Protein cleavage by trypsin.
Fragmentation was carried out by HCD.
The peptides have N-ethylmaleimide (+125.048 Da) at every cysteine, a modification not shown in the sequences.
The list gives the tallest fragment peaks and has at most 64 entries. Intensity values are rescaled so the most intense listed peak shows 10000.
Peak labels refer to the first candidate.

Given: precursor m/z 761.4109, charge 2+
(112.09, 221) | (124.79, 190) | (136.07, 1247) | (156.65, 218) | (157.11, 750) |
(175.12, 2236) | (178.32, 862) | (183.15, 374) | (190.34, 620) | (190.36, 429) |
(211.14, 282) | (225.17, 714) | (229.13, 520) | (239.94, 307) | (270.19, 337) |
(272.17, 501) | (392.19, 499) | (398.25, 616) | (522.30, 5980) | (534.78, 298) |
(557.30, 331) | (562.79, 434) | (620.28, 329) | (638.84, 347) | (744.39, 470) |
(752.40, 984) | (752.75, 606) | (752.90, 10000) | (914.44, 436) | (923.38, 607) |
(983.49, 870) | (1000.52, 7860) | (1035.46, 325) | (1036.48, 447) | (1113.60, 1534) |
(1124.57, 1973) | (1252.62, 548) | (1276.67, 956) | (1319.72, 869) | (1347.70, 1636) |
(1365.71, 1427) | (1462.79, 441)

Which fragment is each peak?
{"175.12": "y1", "522.30": "y4", "914.44": "y7", "1124.57": "y9", "562.79": "y9^2", "1252.62": "y10", "1365.71": "y11", "270.19": "b2", "398.25": "b3", "1000.52": "b8", "1113.60": "b9", "557.30": "b9^2", "1276.67": "b10", "638.84": "b10^2", "1347.70": "b11", "157.11": "y1-18", "229.13": "y2-17", "392.19": "y3-17", "983.49": "b8-17", "752.40": "p-18^2", "752.90": "p-17^2", "183.15": "int. PL-28", "211.14": "int. PL", "112.09": "R-17 immonium", "136.07": "Y immonium"}

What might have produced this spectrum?
RLQPLYNDLYAR
Confidence: very strong, 99%
Competing matches: none in contention

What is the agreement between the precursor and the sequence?
The calculated m/z comes out at 761.4123, for an error of -1.8 ppm.

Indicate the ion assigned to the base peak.
The m/z 752.90 peak is p-17^2, meaning the whole peptide after loss of ammonia.

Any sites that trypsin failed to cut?
Cleavage was missed after R1, for a total of 1.